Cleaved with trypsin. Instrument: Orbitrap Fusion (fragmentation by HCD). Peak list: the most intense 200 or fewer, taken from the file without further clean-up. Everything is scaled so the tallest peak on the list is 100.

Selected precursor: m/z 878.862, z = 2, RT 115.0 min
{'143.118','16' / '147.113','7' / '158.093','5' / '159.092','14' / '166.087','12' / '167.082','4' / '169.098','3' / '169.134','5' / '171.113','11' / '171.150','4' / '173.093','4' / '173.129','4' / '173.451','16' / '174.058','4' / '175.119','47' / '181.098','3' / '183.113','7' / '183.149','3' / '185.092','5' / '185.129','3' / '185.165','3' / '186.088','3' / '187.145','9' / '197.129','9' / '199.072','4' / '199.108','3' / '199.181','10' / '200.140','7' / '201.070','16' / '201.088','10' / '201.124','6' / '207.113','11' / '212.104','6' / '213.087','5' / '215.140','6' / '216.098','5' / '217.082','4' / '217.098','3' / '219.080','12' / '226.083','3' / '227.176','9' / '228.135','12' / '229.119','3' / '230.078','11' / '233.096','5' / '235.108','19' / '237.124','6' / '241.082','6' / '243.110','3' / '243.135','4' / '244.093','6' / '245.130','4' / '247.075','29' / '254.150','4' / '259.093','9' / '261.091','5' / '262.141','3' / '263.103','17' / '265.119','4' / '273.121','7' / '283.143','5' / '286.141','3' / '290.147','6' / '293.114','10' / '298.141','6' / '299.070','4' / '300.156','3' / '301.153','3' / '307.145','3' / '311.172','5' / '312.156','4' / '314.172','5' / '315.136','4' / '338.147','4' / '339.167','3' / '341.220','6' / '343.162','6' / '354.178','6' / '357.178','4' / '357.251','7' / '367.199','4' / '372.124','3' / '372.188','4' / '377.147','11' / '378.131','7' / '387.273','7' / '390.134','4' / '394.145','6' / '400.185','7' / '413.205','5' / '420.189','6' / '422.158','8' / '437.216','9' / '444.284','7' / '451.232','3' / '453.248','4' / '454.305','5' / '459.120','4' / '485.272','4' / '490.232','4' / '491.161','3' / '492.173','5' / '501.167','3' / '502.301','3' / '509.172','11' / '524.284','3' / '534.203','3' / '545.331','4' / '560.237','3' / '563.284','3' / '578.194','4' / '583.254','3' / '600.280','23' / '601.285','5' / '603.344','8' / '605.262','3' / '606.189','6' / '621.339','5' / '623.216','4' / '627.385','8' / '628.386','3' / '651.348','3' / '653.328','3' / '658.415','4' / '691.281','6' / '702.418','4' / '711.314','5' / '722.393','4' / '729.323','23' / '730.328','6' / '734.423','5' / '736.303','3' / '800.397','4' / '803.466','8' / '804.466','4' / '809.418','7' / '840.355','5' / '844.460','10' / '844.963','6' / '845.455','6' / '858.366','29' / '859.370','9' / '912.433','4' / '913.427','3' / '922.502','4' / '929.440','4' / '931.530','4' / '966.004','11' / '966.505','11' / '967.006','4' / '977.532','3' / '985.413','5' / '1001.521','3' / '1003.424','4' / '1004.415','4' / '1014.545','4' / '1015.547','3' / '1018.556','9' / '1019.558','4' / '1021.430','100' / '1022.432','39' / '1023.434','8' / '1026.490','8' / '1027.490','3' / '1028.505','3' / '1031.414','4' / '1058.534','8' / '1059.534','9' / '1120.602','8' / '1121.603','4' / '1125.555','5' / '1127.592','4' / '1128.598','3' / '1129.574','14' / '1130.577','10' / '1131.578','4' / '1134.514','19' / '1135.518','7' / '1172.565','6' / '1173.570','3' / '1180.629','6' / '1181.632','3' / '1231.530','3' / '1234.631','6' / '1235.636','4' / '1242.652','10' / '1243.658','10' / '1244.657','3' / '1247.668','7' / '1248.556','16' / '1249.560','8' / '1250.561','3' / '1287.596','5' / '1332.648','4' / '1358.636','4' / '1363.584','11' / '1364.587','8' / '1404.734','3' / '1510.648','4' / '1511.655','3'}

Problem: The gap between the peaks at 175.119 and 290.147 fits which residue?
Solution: The gap amounts to 115.028; the matching residue is aspartate (D) at residue mass 115.027.

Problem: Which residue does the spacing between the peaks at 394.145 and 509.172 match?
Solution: Subtraction gives 115.027, which matches the residue mass of aspartate (D) (115.027).

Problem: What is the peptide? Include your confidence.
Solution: MDFDNIYEEYFDR (confident)

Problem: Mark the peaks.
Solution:
- y7, 1021.430
- y1, 175.119
- y7 M+1, 1022.432
- b2, 247.075
- y6, 858.366
- y5, 729.323
- y4, 600.280
- y8, 1134.514
- y9, 1248.556
- a2, 219.080
- y10, 1363.584
- int FDN, 377.147
- b4, 509.172
- y6 M+1, 859.370
- y3, 437.216
- int YEE, 422.158
- y7 M+2, 1023.434
- y10 M+1, 1364.587
- y9 M+1, 1249.560
- int DFD, 378.131
- y2-NH3, 273.121
- y8 M+1, 1135.518
- y5 M+1, 730.328
- y3-NH3, 420.189
- int DNI, 343.162
- b5-NH3, 606.189
- y2, 290.147
- b3, 394.145
- y1-NH3, 158.093
- y4 M+1, 601.285
- int DFDN, 492.173
- y6-H2O, 840.355
- y5-H2O, 711.314
- y11, 1510.648
- int FDNI, 490.232
- b5, 623.216
- y7-H2O, 1003.424
- b4-H2O, 491.161
- y4-NH3, 583.254
- y9-NH3, 1231.530
- y9 M+2, 1250.561
- y11 M+1, 1511.655
- b6, 736.303

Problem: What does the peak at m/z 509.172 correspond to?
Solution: The peak at m/z 509.172 is assigned to b4, which represents the first 4 residues (MDFD), charge 1+.